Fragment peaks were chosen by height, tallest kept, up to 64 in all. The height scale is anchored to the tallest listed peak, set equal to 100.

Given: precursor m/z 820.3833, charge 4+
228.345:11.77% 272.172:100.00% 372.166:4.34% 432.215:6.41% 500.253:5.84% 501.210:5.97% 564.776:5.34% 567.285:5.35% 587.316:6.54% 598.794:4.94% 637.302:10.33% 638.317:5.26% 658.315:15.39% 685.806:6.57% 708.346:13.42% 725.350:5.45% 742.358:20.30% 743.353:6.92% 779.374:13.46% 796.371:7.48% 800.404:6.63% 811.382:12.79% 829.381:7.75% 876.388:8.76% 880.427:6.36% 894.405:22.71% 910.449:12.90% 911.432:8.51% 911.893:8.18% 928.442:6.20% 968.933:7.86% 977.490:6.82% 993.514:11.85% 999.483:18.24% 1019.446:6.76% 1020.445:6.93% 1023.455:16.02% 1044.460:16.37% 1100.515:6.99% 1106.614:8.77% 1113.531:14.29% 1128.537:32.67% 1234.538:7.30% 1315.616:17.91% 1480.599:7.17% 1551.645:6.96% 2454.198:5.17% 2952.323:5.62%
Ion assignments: y2 at 272.172, b3 at 372.166, b9²⁺ at 500.253, b4 at 501.210, b10²⁺ at 564.776, y11²⁺ at 658.315, b6 at 742.358, y13²⁺ at 796.371, b7-H2O at 811.382, b7 at 829.381, y14²⁺ at 876.388, b8-H2O at 910.449, b24³⁺ at 911.432, y15²⁺ at 911.893, b8 at 928.442, y16²⁺ at 968.933, b9 at 999.483, y17²⁺ at 1019.446, b10 at 1128.537, y11 at 1315.616
Possible peptides:
1. AYHEQLSVAEITNAC(cam)FEPANQMVKC(cam)DPR: very high
Modifications: carbamidomethylation on C15 and carbamidomethylation on C25
Calculated monoisotopic mass: 3277.4955 Da
Intensity explained: 55%
Precursor neutral mass: 3277.504 Da
Order taken from the database: A1-H3, Q5-L6, F16-E17, P18-K24, C25-D26, P27-R28

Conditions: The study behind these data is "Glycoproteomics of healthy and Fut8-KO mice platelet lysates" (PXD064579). Sample from Mus musculus. Experimental condition: material: platelet lysate; extract: HILIC glycopeptide enrichment of tryptic peptides. Proteolysis: trypsin. The fragmentation method was HCD, and the measurements were made on Orbitrap Exploris 480.